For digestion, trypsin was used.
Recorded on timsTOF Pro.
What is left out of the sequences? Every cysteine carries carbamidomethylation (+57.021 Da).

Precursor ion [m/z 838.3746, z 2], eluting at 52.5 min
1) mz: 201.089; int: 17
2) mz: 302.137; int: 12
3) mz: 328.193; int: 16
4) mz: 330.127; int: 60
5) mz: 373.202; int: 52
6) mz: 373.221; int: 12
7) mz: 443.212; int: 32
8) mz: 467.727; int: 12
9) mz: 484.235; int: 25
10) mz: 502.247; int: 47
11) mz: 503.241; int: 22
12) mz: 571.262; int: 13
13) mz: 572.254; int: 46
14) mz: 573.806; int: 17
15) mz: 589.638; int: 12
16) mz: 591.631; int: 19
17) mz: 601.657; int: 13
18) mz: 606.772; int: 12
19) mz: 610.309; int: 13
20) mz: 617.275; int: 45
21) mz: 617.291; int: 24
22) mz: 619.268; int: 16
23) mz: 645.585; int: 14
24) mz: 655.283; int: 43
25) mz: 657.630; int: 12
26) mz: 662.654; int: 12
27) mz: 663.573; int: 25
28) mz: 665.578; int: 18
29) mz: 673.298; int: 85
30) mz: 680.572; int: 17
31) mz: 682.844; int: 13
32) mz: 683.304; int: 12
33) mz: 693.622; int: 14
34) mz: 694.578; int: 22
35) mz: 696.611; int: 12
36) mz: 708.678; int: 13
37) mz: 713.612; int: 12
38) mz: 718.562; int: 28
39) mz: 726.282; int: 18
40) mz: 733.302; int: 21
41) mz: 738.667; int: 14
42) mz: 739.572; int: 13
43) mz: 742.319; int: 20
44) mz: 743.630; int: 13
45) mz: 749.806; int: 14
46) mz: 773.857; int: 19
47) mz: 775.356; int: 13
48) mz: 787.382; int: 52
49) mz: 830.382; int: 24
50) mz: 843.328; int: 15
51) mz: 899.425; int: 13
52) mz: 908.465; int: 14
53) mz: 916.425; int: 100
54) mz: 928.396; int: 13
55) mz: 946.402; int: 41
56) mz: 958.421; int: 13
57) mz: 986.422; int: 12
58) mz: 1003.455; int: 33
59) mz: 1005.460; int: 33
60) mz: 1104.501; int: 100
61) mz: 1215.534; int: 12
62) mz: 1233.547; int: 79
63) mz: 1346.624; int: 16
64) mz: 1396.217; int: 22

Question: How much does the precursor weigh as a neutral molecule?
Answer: Computed: 1674.735 Da. Method: (m/z − 1.00728) × 2.

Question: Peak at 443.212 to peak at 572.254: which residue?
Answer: Here the gap is 129.042, a match for glutamate (E) with its residue mass of 129.043.

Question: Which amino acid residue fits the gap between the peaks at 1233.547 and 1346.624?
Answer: The step is 113.077; leucine or isoleucine (L/I) has residue mass 113.084 and matches it.

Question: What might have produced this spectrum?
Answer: (+42.01)-SAELETSEGLDEPEK
Chance of being right: 0.99

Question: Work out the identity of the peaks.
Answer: 373.202 -> y3 | 502.247 -> y4 | 617.275 -> y5 | 787.382 -> y7 | 916.425 -> y8 | 1003.455 -> y9 | 1104.501 -> y10 | 1233.547 -> y11 | 1346.624 -> y12 | 773.857 -> y14++ | 201.089 -> b2 | 330.127 -> b3 | 443.212 -> b4 | 572.254 -> b5 | 673.298 -> b6 | 946.402 -> b9 | 484.235 -> y4-H2O | 986.422 -> y9-NH3 | 1215.534 -> y11-H2O | 655.283 -> b6-H2O | 742.319 -> b7-H2O | 928.396 -> b9-H2O | 302.137 -> a3

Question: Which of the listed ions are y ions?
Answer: y3, y4, y5, y7, y8, y9, y10, y11, y12 and y14.

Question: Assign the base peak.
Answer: m/z 1104.501 corresponds to y10, i.e. the last 10 residues (TSEGLDEPEK), charge 1+.

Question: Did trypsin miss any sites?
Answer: No site was missed.

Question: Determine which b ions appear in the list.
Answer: b2, b3, b4, b5, b6 and b9.